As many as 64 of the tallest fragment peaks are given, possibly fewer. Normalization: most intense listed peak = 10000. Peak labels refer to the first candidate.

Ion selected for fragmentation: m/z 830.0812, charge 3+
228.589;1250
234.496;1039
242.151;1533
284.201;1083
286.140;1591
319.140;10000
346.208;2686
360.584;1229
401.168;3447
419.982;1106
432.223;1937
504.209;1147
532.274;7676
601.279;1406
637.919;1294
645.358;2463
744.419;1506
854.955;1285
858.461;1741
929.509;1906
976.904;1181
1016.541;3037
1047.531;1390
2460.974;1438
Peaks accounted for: 346.208 is y3+ | 532.274 is y5+ | 645.358 is y6+ | 744.419 is y7+ | 858.461 is y8+ | 929.509 is y9+ | 1016.541 is y10+ | 319.140 is b3+ | 432.223 is b4+ | 242.151 is IQ internal | 286.140 is K[+42.0106]D internal | 401.168 is K[+42.0106]DD internal
What it could be: {"NGFIQSLK[+42.0106]DDPSQSANVLGEAQK": "highly likely"}
Modified residues: acetylation on K8; Precursor mass error: -1.0 ppm; Share of listed intensity explained: 73%; Organism: Staphylococcus aureus; Precursor neutral mass: 2487.222 Da

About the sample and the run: Sample source (organism): Homo sapiens. Conditions of this sample: strain: SGBS; material: differentiating adipocytes (cells); treatment: adipogenic differentiation; extract: acetyl-lysine immunoaffinity enriched peptides. Peptides were produced with trypsin as the protease. Measured on Q Exactive HF.